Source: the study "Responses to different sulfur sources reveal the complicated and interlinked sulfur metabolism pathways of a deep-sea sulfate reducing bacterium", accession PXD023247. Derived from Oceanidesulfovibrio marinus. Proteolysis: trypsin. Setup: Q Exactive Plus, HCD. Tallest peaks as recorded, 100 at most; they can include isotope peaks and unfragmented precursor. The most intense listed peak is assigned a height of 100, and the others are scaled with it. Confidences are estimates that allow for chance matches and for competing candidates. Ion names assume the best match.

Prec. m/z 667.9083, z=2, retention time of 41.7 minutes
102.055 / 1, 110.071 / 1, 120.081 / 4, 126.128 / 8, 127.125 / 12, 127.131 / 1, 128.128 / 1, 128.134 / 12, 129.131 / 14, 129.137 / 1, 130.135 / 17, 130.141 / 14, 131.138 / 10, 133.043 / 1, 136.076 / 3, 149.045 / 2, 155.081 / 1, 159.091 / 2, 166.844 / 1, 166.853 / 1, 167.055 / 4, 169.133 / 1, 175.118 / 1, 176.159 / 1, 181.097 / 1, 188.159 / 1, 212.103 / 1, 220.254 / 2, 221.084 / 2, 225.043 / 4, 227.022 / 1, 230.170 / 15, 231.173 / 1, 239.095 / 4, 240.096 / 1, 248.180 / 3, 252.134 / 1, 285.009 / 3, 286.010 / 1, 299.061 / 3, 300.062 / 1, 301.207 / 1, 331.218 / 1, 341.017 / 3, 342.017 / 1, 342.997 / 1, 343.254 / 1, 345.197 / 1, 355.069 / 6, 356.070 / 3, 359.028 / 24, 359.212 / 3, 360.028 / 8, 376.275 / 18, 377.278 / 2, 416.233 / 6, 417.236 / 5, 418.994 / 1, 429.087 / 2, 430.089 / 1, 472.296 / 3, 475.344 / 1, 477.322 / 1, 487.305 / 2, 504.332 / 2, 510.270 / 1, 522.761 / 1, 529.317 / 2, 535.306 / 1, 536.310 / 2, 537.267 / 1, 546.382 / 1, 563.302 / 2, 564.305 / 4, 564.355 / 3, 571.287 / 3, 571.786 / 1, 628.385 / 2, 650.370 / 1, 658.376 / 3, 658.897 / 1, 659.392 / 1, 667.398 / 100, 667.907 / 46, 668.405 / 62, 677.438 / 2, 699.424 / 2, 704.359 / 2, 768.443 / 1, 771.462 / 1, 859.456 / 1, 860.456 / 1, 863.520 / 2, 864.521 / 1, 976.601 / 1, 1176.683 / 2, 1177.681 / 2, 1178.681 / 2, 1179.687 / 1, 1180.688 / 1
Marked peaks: 102.06 is immonium E, 126.13 is reporter, 127.13 is reporter, 127.13 is reporter, 128.13 is reporter, 128.13 is reporter, 129.13 is reporter, 129.14 is reporter, 130.14 is reporter, 130.14 is reporter, 131.14 is reporter, 159.09 is immonium W, 230.17 is cleaved tag, 231.17 is cleaved tag M+1, 331.22 is a1, 359.21 is b1, 376.28 is y1, 377.28 is y1 M+1, 472.30 is b2, 477.32 is y2, 564.36 is y3, 658.38 is b3, 658.90 is prec-H2O++, 659.39 is prec-NH3++, 667.91 is prec++, 668.41 is prec++ M+1, 677.44 is y4, 771.46 is b4, 863.52 is y5, 864.52 is y5 M+1, 976.60 is y6
Candidate sequences:
1. [TMT6plex]-ELWISTK[TMT6plex], high, 99%
Molecular formula: C57[13C]8H105N11[15N]2O16; Calculated mass: 1333.8011 Da; Backbone bonds with an ion: 6 of 6; Protein match: D-galactarate dehydratase (DQK91_14340, A0A6P1ZDD1); Protein positions: 143-149